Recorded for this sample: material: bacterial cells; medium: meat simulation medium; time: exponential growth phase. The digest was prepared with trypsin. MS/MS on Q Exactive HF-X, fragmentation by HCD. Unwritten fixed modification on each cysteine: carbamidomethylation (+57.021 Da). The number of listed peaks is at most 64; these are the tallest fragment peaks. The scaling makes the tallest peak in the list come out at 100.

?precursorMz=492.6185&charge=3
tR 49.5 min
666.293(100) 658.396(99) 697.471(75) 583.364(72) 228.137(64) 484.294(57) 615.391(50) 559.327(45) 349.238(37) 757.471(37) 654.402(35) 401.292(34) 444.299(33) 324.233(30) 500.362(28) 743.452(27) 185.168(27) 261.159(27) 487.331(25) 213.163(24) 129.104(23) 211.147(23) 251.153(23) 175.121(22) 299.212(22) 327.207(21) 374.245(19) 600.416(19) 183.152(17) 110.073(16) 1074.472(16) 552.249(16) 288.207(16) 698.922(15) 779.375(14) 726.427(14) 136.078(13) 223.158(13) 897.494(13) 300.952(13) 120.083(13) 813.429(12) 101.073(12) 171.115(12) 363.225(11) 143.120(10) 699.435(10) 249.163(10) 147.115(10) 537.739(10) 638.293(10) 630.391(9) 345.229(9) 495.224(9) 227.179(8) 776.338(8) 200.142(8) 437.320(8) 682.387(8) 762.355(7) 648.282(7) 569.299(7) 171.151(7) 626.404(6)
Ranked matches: {"HIEDGNLPLLINK": 0.99}
Modified residues: none
Mass error: +13.1 ppm
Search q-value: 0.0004
Protein: Helix-turn-helix domain-containing protein (BN424_mp0015, A0A1Z5AWW9)
Precursor neutral mass: 1474.834 Da
Residues the ladder does not order: H1-I2, E3-D4
Annotated peaks:
666.293 b6
697.471 y6
349.238 y6++
324.233 internal LPL
261.159 y2
487.331 y4
129.104 y1-H2O
251.153 b2
374.245 y3
600.416 y5
110.073 imm(H)
552.249 b5
779.375 b7
223.158 a2
147.115 y1
495.224 b4
437.320 internal LPLL
762.355 b7-NH3
648.282 b6-H2O
Looks chimeric with: GGLVVDVGIR, 2+, precursor 492.80. Ions: y1 175.121, b3 228.137, y2 288.207, b4 327.207, y3 345.229, y4 444.299, y5 559.327, y6 658.396, y7 757.471